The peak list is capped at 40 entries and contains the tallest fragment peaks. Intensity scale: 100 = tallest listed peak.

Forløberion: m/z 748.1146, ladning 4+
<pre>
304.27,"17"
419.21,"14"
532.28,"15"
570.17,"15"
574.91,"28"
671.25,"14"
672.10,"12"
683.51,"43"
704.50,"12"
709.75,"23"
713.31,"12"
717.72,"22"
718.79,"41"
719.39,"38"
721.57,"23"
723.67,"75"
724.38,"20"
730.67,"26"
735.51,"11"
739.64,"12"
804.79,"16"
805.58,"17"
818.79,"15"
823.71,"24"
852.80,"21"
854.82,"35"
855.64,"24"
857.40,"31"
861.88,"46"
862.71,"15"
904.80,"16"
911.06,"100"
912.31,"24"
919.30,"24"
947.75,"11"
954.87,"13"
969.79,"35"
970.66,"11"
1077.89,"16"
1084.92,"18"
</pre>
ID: unassigned
Precursor neutral mass: 2988.429 Da

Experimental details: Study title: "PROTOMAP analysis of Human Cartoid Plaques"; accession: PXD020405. The analysed material came from Homo sapiens. Sample conditions: material: carotid atherosclerotic plaque tissue; clinical group: carotid atherosclerosis; method: SDS-PAGE in-gel tryptic digest, label-free LC-MS/MS; fraction: gel band 5. Peptides were produced with trypsin as the protease. Fragmentation mode: CID. Fragment m/z values are accurate only to about 0.5.